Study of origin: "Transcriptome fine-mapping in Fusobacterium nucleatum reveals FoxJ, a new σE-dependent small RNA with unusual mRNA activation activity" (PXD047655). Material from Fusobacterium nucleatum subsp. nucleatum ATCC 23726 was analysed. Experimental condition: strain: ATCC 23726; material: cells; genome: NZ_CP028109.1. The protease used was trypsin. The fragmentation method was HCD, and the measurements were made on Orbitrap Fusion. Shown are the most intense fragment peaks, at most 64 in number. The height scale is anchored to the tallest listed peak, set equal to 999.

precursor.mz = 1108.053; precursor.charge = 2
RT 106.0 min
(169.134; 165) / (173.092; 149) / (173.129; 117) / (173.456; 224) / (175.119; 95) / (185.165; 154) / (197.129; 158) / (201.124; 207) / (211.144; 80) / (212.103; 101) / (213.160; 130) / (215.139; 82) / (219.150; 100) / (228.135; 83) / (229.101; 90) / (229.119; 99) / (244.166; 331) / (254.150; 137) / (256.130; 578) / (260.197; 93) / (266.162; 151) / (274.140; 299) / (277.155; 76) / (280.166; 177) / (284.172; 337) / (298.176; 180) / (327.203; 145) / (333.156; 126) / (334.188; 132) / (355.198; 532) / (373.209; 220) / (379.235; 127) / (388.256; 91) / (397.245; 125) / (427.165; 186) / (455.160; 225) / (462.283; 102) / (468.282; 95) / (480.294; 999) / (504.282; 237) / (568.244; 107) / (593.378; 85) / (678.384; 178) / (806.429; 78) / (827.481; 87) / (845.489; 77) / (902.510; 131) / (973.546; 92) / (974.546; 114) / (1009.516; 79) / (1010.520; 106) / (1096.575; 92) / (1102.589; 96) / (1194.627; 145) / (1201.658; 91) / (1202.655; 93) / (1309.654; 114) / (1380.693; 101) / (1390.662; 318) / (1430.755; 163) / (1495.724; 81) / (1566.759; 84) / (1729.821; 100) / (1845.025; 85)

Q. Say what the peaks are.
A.
m/z 284.17: y2
m/z 480.29: y4
m/z 593.38: y5
m/z 827.48: y7
m/z 974.55: y8
m/z 1194.63: y10
m/z 1309.65: y11
m/z 1380.69: y12
m/z 1495.72: y13
m/z 1566.76: y14
m/z 1729.82: y15
m/z 173.09: b2
m/z 274.14: b3
m/z 373.21: b4
m/z 266.16: y2-H2O
m/z 462.28: y4-H2O
m/z 256.13: b3-H2O
m/z 355.20: b4-H2O
m/z 468.28: b5-H2O
m/z 334.19: int. PVH

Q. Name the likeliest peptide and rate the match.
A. TATVIYADAN(+0.98)GYFSFIPVHK
How sure: firm

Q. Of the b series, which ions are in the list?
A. b2, b3 and b4.

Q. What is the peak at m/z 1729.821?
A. That peak, m/z 1729.821, is y15: the last 15 residues (YADANGYFSFIPVHK), charge 1+.

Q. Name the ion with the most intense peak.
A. At m/z 480.294: y4, corresponding to the last 4 residues (PVHK), charge 1+.

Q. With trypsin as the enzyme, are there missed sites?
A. None present.